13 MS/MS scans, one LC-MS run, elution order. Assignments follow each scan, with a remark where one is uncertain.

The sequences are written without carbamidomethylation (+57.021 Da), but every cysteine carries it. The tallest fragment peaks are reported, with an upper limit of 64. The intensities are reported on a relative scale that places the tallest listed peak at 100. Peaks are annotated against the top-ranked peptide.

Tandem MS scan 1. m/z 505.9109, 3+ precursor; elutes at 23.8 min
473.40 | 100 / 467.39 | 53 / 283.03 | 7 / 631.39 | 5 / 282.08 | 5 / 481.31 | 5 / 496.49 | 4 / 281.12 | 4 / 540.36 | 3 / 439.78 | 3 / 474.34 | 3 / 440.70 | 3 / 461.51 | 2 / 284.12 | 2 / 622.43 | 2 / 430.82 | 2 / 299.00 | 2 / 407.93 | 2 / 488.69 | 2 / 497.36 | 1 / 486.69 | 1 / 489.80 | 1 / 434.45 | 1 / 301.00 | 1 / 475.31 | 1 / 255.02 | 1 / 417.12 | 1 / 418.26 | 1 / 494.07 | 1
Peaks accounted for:
precursor-H3PO4+++: 473.40
y14++: 631.39
Top hit: SS[Phospho]PSKAPPSGPAPAGK
Probability correct: 0.70
Alternative assignments: S[Phospho]SPSKAPPSGPAPAGK (0.20)
Protein match: Coiled-coil and C2 domain-containing protein 1A (Cc2d1a, Q8K1A6)
Protein positions: 458-473

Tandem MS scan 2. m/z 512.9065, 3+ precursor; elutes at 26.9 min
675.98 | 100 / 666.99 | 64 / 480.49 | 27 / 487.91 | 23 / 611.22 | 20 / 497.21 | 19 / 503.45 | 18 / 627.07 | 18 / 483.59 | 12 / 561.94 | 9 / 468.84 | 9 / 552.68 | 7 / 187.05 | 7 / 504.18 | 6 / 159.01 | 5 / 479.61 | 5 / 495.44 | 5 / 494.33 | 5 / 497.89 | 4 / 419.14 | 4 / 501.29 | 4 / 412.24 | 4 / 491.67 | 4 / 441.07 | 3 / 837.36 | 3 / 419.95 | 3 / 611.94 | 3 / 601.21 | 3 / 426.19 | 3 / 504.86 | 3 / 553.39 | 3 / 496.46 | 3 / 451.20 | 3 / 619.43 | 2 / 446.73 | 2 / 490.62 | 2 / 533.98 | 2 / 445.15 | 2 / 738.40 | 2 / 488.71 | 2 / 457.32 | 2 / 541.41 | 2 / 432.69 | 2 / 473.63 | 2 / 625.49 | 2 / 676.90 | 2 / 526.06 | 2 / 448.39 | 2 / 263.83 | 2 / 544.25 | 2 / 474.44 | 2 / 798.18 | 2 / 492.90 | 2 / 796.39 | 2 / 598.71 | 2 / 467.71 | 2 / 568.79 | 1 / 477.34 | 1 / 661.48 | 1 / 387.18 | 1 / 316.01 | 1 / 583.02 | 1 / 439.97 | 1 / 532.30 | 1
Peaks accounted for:
y12++: 675.98
y12-H2O++: 666.99
precursor-H3PO4+++: 480.49
y11++: 611.22
y9++: 497.21
y12-H3PO4++: 627.07
y10++: 561.94
y8++: 468.84
b2: 187.05
b10-H3PO4++: 491.67
b6: 601.21
Top hit: SVEVEGPSKS[Phospho]PQGR
Probability correct: 0.90
Alternative assignments: SVEVEGPS[Phospho]KSPQGR (0.10)
Chemical formula: C60H102N19O26P
Share of listed intensity explained: 60%
Protein match: ORC ubiquitin ligase 1 (Obi1, Q8K2Y0)
Protein positions: 557-570

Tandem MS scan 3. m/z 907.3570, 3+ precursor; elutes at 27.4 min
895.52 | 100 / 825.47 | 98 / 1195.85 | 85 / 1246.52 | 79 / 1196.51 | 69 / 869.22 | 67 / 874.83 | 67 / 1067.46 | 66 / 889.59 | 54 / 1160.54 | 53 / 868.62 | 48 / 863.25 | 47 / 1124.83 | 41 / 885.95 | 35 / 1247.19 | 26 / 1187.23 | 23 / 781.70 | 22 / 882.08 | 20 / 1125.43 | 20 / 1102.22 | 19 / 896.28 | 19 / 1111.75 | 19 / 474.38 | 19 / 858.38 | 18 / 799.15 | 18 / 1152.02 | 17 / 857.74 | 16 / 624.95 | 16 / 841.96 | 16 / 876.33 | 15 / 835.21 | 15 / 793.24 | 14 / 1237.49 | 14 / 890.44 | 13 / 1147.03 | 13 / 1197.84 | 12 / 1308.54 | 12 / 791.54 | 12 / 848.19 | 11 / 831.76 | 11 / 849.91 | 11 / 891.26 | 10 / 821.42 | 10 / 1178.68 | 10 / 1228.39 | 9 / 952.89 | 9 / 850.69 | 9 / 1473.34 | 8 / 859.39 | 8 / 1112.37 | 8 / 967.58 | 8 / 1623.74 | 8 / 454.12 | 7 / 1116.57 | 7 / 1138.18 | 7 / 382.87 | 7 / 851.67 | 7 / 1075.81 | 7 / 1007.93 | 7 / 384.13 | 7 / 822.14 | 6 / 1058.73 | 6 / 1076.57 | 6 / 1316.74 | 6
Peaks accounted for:
y23++: 1195.85
y24++: 1246.52
precursor-H3PO4+++: 874.83
y20++: 1067.46
y22++: 1160.54
y21++ or b23-H3PO4++: 1124.83
y17-H2O++: 885.95
y22-H3PO4++: 1111.75
y10++: 474.38
y13++: 624.95
y24-H2O++: 1237.49
y23-H3PO4++: 1147.03
y24-H3PO4++: 1197.84
y9: 791.54
b5-H2O: 454.12
y21-H3PO4++: 1075.81
y19-H2O++: 1007.93
b4-NH3: 384.13
Top hit: NNTAADTEDEES[Phospho]DGEDRGGGTSGSLR
Probability correct: 0.70
Alternative assignments: NNTAADT[Phospho]EDEESDGEDRGGGTSGSLR (0.10); other (0.20)

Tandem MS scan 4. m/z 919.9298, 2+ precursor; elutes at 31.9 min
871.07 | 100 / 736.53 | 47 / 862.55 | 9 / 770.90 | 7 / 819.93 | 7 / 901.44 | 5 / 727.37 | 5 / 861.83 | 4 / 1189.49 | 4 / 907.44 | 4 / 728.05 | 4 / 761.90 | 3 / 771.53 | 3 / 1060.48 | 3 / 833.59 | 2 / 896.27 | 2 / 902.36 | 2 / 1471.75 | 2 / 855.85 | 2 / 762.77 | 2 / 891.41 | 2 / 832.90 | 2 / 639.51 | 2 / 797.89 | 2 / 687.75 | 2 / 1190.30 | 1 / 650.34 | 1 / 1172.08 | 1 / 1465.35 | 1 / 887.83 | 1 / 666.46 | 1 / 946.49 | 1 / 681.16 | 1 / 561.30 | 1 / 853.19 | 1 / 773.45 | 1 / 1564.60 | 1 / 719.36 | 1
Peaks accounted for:
precursor-H3PO4++: 871.07
y13++: 736.53
y14-H3PO4++: 770.90
y14++: 819.93
y13-H2O++: 727.37
y9: 1060.48
y7: 833.59
y13: 1471.75
y6: 719.36
Top hit: SLS[Phospho]PGKENINSQEVEK
Probability correct: 0.98
Chemical formula: C73H124N21O32P
Share of listed intensity explained: 72%
Protein match: Pinin (Pnn, O35691)
Protein positions: 440-455

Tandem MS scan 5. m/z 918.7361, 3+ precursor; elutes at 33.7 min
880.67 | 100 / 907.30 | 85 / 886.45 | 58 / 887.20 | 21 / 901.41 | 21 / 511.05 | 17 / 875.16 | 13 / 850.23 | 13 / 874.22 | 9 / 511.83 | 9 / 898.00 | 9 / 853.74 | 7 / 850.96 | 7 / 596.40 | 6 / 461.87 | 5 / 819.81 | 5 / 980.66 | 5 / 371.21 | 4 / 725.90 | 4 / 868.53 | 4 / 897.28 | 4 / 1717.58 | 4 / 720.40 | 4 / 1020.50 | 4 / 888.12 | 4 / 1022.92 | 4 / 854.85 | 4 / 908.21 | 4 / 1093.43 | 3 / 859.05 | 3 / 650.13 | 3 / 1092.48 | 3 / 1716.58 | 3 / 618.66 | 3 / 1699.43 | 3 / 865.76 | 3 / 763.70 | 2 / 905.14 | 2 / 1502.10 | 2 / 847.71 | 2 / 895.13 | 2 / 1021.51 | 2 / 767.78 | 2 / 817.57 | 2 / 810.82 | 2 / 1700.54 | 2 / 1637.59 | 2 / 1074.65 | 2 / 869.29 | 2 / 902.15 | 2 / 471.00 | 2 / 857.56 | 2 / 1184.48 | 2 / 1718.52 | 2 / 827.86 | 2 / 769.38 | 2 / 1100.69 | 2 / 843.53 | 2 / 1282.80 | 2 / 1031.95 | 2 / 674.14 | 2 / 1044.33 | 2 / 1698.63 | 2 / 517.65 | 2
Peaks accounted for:
b18-H2O++: 907.30
precursor-H3PO4+++: 886.45
y8++: 511.05
y5: 596.40
y8-H3PO4++: 461.87
y14++: 819.81
y17++: 980.66
y3: 371.21
y12++: 725.90
y13-H3PO4++: 720.40
y8: 1020.50
b17-H2O++: 859.05
y19++: 1092.48
y8 isotope: 1021.51
y14-H2O++: 810.82
Top hit: EGASLLSHS[Phospho]PGTSSQSQPCS[Phospho]PKPVR
Probability correct: 0.55
Alternative assignments: EGASLLS[Phospho]HSPGTSSQSQPCS[Phospho]PKPVR (0.10); EGAS[Phospho]LLSHSPGTSSQSQPCS[Phospho]PKPVR (0.10); EGASLLSHS[Phospho]PGTSSQS[Phospho]QPCSPKPVR (0.05); other (0.20)
Protein match: mRNA (2'-O-methyladenosine-N(6)-)-methyltransferase (Pcif1, P59114)
Protein positions: 11-35

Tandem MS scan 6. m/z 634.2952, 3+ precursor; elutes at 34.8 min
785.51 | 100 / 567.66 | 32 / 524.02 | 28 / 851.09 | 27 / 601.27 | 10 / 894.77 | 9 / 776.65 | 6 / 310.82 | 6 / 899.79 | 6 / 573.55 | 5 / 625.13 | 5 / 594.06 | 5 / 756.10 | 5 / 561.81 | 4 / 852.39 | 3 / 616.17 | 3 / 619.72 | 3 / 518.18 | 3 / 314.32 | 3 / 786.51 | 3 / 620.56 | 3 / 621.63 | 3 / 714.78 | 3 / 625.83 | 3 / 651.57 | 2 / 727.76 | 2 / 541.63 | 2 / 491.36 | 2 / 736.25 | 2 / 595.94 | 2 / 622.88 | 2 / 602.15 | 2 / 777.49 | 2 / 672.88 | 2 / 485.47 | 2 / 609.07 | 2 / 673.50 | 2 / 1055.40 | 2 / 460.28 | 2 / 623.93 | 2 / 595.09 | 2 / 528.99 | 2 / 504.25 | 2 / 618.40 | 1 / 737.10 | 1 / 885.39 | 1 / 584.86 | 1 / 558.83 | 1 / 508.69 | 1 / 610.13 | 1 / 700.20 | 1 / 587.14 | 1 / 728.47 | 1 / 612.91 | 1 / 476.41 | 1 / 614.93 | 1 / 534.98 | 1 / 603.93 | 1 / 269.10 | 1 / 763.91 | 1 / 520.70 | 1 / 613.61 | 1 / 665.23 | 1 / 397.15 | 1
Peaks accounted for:
y14++: 785.51
y15+++: 567.66
y14+++: 524.02
y15++: 851.09
y16++: 894.77
y5++: 310.82
y10++: 594.06
Top hit: LSMPQSAAVNTT[Phospho]PPHNR
Probability correct: 0.65
Alternative assignments: LSMPQSAAVNT[Phospho]TPPHNR (0.30)
Protein match: Ral GTPase-activating protein subunit beta (Ralgapb, Q8BQZ4)
Protein positions: 368-384

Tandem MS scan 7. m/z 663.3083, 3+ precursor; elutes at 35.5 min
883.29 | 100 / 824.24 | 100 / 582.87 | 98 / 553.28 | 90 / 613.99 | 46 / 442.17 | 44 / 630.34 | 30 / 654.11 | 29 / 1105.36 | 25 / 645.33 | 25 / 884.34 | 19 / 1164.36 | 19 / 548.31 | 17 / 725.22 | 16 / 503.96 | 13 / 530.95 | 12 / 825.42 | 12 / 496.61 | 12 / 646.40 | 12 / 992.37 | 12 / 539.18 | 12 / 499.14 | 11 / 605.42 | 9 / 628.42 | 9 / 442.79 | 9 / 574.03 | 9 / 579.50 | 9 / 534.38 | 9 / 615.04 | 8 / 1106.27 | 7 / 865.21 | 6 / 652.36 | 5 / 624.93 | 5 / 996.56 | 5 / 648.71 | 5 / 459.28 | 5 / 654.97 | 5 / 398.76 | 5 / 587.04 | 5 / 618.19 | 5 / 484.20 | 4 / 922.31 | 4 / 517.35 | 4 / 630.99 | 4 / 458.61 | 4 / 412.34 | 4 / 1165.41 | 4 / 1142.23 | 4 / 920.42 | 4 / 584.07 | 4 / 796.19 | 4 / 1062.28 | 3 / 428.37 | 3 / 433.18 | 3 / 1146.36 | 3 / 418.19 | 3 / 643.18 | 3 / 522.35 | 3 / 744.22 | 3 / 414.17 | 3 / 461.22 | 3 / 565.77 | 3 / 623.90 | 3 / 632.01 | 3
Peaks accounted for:
y8: 883.29
b7: 824.24
y11++: 582.87
b10++: 553.28
y8++: 442.17
precursor-H3PO4+++: 630.34
b5: 654.11
b10: 1105.36
y8 isotope: 884.34
y11: 1164.36
b6: 725.22
b7 isotope: 825.42
b9++: 496.61
b9: 992.37
y9++: 499.14
y10++: 534.38
b10 isotope: 1106.27
b12++: 652.36
b5 isotope: 654.97
y4: 484.20
y11 isotope: 1165.41
b8++: 461.22
Top hit: RSS[Phospho]DQAVPAIPTSNSYSK
Probability correct: 0.50
Alternative assignments: RS[Phospho]SDQAVPAIPTSNSYSK (0.45)
Protein match: Serine/threonine-protein kinase MARK2 (Mark2, Q05512)
Protein positions: 407-424

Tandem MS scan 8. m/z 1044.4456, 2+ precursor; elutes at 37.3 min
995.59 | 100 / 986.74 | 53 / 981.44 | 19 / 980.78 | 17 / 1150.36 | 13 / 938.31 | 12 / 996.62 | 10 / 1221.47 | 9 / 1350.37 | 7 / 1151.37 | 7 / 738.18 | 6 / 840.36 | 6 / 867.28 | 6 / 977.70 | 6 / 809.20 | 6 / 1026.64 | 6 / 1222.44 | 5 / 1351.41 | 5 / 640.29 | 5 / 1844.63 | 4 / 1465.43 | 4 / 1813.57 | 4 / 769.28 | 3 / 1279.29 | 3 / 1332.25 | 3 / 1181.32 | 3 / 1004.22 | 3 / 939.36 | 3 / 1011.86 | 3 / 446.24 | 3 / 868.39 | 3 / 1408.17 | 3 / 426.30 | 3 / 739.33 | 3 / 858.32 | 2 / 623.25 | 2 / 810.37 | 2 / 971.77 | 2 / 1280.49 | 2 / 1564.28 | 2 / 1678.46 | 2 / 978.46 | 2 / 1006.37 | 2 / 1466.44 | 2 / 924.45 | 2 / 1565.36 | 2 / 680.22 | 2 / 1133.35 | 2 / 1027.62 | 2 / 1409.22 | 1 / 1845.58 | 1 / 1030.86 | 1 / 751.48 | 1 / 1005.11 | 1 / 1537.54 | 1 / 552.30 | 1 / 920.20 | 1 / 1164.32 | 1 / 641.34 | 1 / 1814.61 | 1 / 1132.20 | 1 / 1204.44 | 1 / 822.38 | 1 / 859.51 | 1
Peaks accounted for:
precursor-H3PO4++: 995.59
y9: 1150.36
b8: 938.31
y10: 1221.47
y11: 1350.37
y9 isotope: 1151.37
b6: 738.18
b8-H3PO4: 840.36
b7: 867.28
y6: 809.20
y10 isotope: 1222.44
y11 isotope: 1351.41
b6-H3PO4: 640.29
y15: 1844.63
y12: 1465.43
b15: 1813.57
b7-H3PO4: 769.28
b11: 1279.29
b11-H3PO4: 1181.32
b8 isotope: 939.36
b7 isotope: 868.39
b4-H3PO4: 426.30
b6 isotope: 739.33
b15-H3PO4++: 858.32
b5: 623.25
y6 isotope: 810.37
b11 isotope: 1280.49
y12 isotope: 1466.44
y5: 680.22
y15 isotope: 1845.58
b10: 1164.32
b6-H3PO4 isotope: 641.34
b15 isotope: 1814.61
Top hit: RSS[Phospho]LVDEAPEDEEFEQK
Probability correct: 0.50
Alternative assignments: RS[Phospho]SLVDEAPEDEEFEQK (0.45)
Protein match: Pericentriolar material 1 protein (Pcm1, Q9R0L6)
Protein positions: 643-659

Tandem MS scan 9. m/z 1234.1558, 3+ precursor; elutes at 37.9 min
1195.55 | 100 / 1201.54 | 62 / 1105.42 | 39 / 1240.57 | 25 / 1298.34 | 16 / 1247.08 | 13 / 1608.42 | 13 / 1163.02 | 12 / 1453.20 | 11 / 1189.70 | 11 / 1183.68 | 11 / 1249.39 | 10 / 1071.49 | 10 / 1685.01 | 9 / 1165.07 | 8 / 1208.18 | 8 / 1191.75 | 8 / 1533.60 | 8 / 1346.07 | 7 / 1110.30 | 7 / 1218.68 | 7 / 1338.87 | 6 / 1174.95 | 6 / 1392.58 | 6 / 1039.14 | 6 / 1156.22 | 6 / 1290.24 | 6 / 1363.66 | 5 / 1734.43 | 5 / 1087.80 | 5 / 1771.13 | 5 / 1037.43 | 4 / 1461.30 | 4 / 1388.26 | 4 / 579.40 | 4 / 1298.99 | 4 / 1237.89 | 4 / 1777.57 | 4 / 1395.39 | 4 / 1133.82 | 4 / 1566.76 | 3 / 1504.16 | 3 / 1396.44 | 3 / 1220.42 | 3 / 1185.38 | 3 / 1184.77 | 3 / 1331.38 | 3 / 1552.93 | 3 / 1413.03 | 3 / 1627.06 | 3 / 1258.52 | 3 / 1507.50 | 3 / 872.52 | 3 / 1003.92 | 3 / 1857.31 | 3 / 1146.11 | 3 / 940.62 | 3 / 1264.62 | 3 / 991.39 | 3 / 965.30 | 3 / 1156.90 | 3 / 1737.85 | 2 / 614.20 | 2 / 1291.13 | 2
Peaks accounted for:
precursor-H3PO4+++: 1201.54
y10: 1105.42
b23++: 1240.57
b24++ or b25-H3PO4++: 1298.34
y23++: 1247.08
y15: 1608.42
b27++: 1453.20
y22-H2O++: 1189.70
b24-H3PO4++: 1249.39
y20++: 1071.49
b32-H3PO4++: 1685.01
b11: 1208.18
b23-H3PO4++: 1191.75
b11-H3PO4: 1110.30
b14-H3PO4: 1461.30
b33++: 1777.57
y11: 1220.42
y27++: 1413.03
y14: 1507.50
y9-NH3: 991.39
y18++: 965.30
Top hit: S[Phospho]QGCHPESSSAPSS[Phospho]PDALHTDTADPVLGCSEESK
Probability correct: 0.60
Alternative assignments: S[Phospho]QGCHPESSSAPS[Phospho]SPDALHTDTADPVLGCSEESK (0.15); SQGCHPESS[Phospho]SAPSS[Phospho]PDALHTDTADPVLGCSEESK (0.05); SQGCHPES[Phospho]SSAPSS[Phospho]PDALHTDTADPVLGCSEESK (0.05); other (0.15)
Protein match: Aprataxin and PNK-like factor (Aplf, Q9D842)
Protein positions: 335-368

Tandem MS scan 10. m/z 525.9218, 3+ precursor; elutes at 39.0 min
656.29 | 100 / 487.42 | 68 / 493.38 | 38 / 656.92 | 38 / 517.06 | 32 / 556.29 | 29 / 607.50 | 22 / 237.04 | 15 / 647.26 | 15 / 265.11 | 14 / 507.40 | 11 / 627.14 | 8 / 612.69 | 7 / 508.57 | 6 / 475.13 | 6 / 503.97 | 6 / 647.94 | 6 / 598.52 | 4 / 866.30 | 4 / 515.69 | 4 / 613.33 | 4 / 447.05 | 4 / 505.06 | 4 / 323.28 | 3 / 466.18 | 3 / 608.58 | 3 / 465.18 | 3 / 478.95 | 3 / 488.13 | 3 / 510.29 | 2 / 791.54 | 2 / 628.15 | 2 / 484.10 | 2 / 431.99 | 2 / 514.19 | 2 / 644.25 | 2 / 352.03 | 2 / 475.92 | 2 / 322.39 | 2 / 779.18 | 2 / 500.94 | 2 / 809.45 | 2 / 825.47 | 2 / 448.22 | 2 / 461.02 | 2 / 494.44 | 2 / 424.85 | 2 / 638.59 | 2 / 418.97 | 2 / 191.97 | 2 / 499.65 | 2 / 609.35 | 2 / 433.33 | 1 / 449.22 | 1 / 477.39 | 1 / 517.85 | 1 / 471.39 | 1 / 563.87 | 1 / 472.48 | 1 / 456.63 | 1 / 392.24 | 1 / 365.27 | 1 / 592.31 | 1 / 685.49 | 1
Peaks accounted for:
y12++: 656.29
precursor-H3PO4+++: 493.38
y10++: 556.29
y12-H3PO4++: 607.50
a2: 237.04
y12-H2O++: 647.26
b2: 265.11
y10-H3PO4++: 507.40
y5: 627.14
b4: 465.18
y9-H3PO4++: 478.95
y5 isotope: 628.15
b3: 352.03
Top hit: TYSLGSALRPSTS[Phospho]R
Probability correct: 0.50
Alternative assignments: TYSLGSALRPST[Phospho]SR (0.45); TYSLGSALRPS[Phospho]TSR (0.05)
Protein match: Vimentin (Vim, P20152)
Protein positions: 37-50

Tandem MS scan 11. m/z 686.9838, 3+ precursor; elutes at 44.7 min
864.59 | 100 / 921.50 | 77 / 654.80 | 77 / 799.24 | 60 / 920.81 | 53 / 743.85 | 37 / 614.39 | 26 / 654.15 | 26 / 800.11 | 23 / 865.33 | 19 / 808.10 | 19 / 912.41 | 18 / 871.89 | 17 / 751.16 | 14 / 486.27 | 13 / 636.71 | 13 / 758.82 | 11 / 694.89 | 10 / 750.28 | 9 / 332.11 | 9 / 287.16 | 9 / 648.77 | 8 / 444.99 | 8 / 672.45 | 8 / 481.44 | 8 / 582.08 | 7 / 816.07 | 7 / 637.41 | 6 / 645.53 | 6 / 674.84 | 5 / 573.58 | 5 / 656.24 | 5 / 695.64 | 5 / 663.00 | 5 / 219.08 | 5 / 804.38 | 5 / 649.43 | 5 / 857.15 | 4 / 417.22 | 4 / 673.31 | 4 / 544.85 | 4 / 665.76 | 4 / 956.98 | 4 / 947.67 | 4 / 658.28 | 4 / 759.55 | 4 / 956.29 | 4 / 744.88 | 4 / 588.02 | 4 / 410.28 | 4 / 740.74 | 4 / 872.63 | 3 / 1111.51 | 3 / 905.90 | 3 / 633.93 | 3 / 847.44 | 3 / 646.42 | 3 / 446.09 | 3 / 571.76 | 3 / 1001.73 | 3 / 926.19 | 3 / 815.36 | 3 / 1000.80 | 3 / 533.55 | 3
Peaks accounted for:
y17++ or b17++: 864.59
precursor-H3PO4+++: 654.80
y18++: 920.81
y15++: 743.85
y18+++: 614.39
y16++: 808.10
y18-NH3++ or y18-H2O++: 912.41
y18-H3PO4++: 871.89
y5: 486.27
y13++: 636.71
y16-H3PO4++: 758.82
y3 or b3: 332.11
b5++: 287.16
b6: 672.45
b2: 219.08
a4: 417.22
b6 isotope: 673.31
Top hit: FALLQVDS[Phospho]GSGSDSEPGKGK
Probability correct: 0.35
Alternative assignments: FALLQVDSGSGSDS[Phospho]EPGKGK (0.25); FALLQVDSGS[Phospho]GSDSEPGKGK (0.20); FALLQVDSGSGS[Phospho]DSEPGKGK (0.20)
Protein match: G kinase-anchoring protein 1 (Gkap1, Q9JMB0)
Protein positions: 16-35

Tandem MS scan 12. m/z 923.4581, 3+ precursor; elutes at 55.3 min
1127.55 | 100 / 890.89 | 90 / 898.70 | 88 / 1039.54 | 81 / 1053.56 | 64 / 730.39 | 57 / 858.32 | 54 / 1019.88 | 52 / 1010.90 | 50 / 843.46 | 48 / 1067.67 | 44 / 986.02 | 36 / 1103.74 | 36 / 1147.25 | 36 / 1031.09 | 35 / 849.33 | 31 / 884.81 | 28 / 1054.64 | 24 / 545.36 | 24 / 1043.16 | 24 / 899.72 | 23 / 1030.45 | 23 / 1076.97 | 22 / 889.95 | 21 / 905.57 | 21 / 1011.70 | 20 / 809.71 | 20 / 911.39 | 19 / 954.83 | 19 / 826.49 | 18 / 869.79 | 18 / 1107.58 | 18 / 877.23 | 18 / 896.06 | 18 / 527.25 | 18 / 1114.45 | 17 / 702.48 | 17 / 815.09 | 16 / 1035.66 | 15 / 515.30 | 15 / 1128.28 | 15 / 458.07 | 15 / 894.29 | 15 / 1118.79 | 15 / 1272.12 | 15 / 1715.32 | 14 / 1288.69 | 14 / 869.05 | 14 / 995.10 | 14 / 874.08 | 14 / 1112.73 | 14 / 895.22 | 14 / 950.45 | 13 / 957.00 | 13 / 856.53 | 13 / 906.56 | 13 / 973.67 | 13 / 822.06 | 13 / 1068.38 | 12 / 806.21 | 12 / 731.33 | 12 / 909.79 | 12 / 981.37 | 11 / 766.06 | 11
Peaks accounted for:
y20++: 1127.55
precursor-H3PO4+++: 890.89
b19-H2O++: 1039.54
y9: 1053.56
y6: 730.39
b15++ or b16-H3PO4++: 858.32
b18++: 1019.88
y7: 843.46
b20-H2O++: 1103.74
b21-H2O++: 1147.25
b15-H2O++: 849.33
y9 isotope: 1054.64
y4: 545.36
y18++ or y19-H3PO4++: 1030.45
b15-H3PO4++: 809.71
y15++ or y7-NH3: 826.49
y4-H2O or y9++: 527.25
y9-H2O: 1035.66
b4: 515.30
y3: 458.07
y20-H2O++: 1118.79
b23-H2O++: 1288.69
b20++: 1112.73
b8: 950.45
y6 isotope: 731.33
y16++: 909.79
Top hit: LHYTPPLQS[Phospho]PITDGDPLLGQSPWR
Probability correct: 0.85
Alternative assignments: other (0.15)
Chemical formula: C123H187N32O39P
Share of listed intensity explained: 53%
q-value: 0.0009
Protein match: Protein lin-9 homolog (Lin9, Q8C735)
Protein positions: 301-324

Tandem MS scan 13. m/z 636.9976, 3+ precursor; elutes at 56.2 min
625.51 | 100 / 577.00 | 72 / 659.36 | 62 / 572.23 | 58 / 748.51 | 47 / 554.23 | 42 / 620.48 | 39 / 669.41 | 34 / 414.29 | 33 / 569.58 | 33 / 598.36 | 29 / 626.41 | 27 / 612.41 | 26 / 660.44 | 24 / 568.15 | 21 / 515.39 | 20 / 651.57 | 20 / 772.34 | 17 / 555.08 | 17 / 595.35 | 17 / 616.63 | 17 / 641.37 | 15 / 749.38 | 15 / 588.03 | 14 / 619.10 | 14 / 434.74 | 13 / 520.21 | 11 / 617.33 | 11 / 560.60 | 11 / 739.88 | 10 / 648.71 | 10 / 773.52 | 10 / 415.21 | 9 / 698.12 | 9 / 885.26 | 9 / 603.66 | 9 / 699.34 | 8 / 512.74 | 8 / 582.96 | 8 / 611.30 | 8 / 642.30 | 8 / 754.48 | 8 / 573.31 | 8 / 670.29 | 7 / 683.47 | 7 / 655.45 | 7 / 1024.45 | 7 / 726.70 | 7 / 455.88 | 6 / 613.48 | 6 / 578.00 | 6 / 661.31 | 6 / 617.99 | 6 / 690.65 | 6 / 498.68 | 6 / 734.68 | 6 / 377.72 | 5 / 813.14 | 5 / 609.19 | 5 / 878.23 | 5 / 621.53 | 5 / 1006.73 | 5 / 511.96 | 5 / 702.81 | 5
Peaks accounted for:
b11-H3PO4++: 577.00
y7: 659.36
y6: 572.23
b14++: 748.51
y12++ or b12-H3PO4++: 620.48
b12++: 669.41
y4: 414.29
b10++: 569.58
y7 isotope: 660.44
y5: 515.39
y8: 772.34
y7-H2O: 641.37
b10-H3PO4++: 520.21
y8 isotope: 773.52
y4 isotope: 415.21
b13++: 698.12
b9++: 512.74
y7-H2O isotope: 642.30
y8-H2O: 754.48
y6 isotope: 573.31
b9: 1024.45
Top hit: SKS[Phospho]EASLLQLLSGTPAAR
Probability correct: 0.40
Alternative assignments: S[Phospho]KSEASLLQLLSGTPAAR (0.35); SKSEAS[Phospho]LLQLLSGTPAAR (0.25)
Protein match: Pleckstrin homology domain-containing family G member 5 (Plekhg5, Q66T02)
Protein positions: 936-953

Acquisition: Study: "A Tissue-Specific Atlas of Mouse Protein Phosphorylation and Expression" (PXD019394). The sample derives from Mus musculus. The digest was prepared with trypsin. Acquisition: CID on LTQ Orbitrap. MS2 resolution: low (0.5 m/z tolerance).